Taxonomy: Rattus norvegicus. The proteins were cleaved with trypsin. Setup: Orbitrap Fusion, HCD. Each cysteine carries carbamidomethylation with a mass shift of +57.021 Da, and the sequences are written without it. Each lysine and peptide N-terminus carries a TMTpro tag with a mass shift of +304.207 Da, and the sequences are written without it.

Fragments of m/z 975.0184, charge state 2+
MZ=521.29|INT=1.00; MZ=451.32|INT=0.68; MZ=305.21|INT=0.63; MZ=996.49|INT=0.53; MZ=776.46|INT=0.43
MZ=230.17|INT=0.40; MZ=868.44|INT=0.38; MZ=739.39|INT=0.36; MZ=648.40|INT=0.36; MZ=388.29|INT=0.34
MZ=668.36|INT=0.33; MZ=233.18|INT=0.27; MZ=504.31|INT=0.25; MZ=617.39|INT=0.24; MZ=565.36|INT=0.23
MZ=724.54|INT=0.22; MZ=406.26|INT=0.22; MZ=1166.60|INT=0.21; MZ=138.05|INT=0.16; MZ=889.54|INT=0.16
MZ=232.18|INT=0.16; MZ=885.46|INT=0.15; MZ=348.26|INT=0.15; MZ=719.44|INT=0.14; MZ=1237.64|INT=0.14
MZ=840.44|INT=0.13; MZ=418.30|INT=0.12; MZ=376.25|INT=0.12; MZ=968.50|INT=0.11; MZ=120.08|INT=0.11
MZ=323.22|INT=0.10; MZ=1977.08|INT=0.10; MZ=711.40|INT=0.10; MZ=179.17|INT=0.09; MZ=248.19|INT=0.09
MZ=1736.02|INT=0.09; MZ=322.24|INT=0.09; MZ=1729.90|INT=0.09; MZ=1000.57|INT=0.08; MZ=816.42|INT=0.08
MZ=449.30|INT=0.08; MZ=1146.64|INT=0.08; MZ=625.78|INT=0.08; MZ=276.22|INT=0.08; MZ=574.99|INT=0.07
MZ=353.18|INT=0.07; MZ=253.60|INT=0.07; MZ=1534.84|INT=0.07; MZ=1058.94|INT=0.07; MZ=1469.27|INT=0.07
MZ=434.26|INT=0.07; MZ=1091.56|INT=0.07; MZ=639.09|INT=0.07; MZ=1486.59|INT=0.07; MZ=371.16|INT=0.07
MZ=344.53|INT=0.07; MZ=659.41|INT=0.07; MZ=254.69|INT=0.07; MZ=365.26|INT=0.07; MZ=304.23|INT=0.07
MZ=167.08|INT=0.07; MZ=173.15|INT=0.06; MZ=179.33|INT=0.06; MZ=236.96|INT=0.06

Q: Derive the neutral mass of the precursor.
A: The neutral mass is 1948.022 Da, from (m/z − 1.00728) × 2.

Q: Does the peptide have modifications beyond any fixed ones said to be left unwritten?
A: Yes. Modification(s): oxidation on M10.

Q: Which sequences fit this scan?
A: {"TDFAEQLGAM(ox)NK": 0.99}

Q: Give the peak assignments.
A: 451.32 y1; 565.36 y2; 406.26 b1; 521.29 b2; 668.36 b3; 739.39 b4; 868.44 b5; 996.49 b6; 1166.60 b8; 1237.64 b9; 648.40 y3-CH4SO; 719.44 y4-CH4SO; 776.46 y5-CH4SO; 889.54 y6-CH4SO; 1146.64 y8-CH4SO; 1091.56 b7-H2O; 711.40 a4; 840.44 a5; 968.50 a6; 120.08 immonium F; 305.21 intact tag

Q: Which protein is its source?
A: Spectrin repeat containing nuclear envelope protein 1 (Syne1, A0ABK0LEP2), residues 6993 to 7004 (shared; other genes: 1).

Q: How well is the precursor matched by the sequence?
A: Compared with the calculated m/z (975.0183), the error amounts to +0.1 ppm.

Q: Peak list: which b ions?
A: b1, b2, b3, b4, b5, b6, b8 and b9.

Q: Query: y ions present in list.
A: y1 and y2.